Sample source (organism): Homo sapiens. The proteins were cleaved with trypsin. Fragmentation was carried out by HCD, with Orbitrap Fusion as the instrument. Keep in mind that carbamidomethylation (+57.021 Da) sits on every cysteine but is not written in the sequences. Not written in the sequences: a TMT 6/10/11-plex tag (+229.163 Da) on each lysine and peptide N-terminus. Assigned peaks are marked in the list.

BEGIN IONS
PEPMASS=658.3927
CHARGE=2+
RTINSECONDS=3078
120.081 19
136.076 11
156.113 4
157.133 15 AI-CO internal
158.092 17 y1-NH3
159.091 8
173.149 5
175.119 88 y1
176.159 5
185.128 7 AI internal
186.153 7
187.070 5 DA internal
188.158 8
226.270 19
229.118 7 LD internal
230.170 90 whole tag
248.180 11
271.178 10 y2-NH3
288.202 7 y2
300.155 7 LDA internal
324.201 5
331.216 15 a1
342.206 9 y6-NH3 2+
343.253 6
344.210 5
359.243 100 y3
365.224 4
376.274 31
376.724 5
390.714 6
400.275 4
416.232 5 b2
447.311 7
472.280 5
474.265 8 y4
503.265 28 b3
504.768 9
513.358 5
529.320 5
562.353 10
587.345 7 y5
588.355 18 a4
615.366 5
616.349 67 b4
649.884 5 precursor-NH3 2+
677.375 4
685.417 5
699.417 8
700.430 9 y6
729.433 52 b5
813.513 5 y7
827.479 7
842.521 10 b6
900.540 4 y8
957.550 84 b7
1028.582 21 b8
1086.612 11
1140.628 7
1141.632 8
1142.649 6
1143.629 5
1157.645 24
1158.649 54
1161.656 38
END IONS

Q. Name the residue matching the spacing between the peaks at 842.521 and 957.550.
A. For a gap of 115.029, the match is aspartate (D), with residue mass 115.027.

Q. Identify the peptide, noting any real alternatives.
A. EGSIILDAIR
P(correct): 0.98

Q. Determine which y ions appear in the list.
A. y1, y2, y3, y4, y5, y6, y7 and y8.

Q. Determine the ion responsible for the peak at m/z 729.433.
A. m/z 729.433 = b5; the first 5 residues (EGSII), charge 1+.